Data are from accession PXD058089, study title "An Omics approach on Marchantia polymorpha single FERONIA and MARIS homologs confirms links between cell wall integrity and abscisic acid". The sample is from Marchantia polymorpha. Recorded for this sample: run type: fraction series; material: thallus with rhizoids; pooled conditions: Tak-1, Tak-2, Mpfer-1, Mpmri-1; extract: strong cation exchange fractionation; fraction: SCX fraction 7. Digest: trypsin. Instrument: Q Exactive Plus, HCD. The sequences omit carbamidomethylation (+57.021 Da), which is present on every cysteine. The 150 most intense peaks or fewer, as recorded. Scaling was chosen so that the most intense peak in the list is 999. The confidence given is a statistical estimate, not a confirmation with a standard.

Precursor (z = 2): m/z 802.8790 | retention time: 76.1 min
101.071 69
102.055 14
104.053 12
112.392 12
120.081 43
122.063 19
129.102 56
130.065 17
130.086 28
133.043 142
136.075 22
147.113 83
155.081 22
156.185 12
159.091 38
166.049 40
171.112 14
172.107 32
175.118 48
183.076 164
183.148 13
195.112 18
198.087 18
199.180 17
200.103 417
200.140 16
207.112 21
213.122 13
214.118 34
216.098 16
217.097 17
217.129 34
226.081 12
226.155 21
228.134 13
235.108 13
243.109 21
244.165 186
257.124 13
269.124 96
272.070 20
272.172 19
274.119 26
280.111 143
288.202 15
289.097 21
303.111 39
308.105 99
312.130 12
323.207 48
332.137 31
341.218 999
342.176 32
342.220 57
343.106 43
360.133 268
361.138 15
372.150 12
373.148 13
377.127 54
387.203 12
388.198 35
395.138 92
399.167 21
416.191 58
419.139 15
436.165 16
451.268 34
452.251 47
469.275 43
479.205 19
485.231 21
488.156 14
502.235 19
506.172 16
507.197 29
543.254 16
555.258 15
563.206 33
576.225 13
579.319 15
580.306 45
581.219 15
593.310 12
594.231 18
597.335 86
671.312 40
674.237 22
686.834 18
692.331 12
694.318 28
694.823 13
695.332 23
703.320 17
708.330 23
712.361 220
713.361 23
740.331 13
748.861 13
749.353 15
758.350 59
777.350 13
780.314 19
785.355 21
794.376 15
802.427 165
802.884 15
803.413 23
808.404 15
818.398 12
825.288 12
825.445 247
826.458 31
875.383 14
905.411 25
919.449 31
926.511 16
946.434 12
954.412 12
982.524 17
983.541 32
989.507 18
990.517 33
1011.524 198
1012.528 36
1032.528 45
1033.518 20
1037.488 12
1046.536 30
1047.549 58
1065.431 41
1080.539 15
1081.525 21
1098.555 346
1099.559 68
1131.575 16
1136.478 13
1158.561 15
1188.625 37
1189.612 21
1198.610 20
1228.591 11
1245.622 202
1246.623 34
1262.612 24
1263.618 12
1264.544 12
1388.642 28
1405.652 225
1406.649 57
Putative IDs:
  AQCFSWLDQQPPK (99%)
Error: -1.2 ppm | Share of listed intensity explained: 73% | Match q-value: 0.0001 | Protein: Glycosyltransferase (AXG93_2415s1120, A0A176VVU5) | Residues: 275-287 | Observed mass: 1603.743 Da | Stretches of unproven order: A1-Q2
Annotation:
147.113,y(1)
244.165,y(2)
341.218,y(3)
469.275,y(4)
597.335,y(5)
712.361,y(6)
825.445,y(7)
1011.524,y(8)
1098.555,y(9)
1245.622,y(10)
1405.652,y(11)
200.103,b(2)
360.133,b(3)
507.197,b(4)
594.231,b(5)
780.314,b(6)
1136.478,b(9)
1264.544,b(10)
129.102,y(1)-18
130.086,y(1)-17
226.155,y(2)-18
323.207,y(3)-18
451.268,y(4)-18
452.251,y(4)-17
580.306,y(5)-17
695.332,y(6)-17
1080.539,y(9)-18
1081.525,y(9)-17
1228.591,y(10)-17
758.350,y(12)-18^2
183.076,b(2)-17
343.106,b(3)-17
576.225,b(5)-18
875.383,b(7)-18
172.107,a(2)
332.137,a(3)
479.205,a(4)
195.112,PP internal
207.112,FS-28 internal
217.097,FS-18 internal
235.108,FS internal
257.124,QQ internal
274.119,SW internal
280.111,CF-28 internal
289.097,QC internal
308.105,CF internal
372.150,DQQ internal
377.127,CFS-18 internal
387.203,SWL internal
395.138,CFS internal
436.165,QCF internal
485.231,LDQQ internal
543.254,WLDQ internal
581.219,CFSW internal
101.071,immonium Q
120.081,immonium F
133.043,immonium C(cam)
159.091,immonium W
342.220,y(3)+i
361.138,b(3)+i
713.361,y(6)+i
1012.528,y(8)+i
1099.559,y(9)+i
1246.623,y(10)+i
1406.649,y(11)+i
Looks chimeric with: MGNLGVLTNTEGEIR (2+, m/z 802.41): y(1) 175.118, y(2) 288.202, b(3) 303.111, y(7) 818.398, y(8) 919.449, y(9) 1032.528, y(11) 1188.625